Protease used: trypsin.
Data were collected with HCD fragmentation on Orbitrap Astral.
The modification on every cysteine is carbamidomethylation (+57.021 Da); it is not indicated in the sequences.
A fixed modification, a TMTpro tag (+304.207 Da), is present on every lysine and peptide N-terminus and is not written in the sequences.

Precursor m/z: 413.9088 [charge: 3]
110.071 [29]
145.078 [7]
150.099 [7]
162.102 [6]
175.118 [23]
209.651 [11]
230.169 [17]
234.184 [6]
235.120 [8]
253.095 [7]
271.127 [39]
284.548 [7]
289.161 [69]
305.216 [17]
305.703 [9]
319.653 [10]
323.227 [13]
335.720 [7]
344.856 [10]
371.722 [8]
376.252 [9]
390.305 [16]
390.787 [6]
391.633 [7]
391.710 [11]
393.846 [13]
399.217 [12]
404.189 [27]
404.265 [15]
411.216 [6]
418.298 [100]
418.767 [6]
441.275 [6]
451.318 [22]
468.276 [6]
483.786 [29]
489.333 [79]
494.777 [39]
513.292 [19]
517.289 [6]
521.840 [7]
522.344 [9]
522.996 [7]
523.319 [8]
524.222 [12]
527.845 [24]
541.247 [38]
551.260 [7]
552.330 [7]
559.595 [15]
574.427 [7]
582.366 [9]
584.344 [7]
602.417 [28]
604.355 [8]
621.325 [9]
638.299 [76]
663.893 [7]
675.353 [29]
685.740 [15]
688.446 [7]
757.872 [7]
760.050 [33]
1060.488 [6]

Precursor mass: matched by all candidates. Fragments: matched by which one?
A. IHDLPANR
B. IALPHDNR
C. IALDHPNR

IALPHDNR, listed as B.

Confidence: 99%
Fragment assignments:
- H immonium, 110.071
- y1, 175.118
- int. PH, 235.120
- y4++, 271.127
- y2, 289.161
- intact tag, 305.216
- y5++, 319.653
- a1, 390.305
- y3, 404.189
- b1, 418.298
- b5++, 418.767
- b2, 489.333
- y4-NH3, 524.222
- y4, 541.247
- a3, 574.427
- b3, 602.417
- y5, 638.299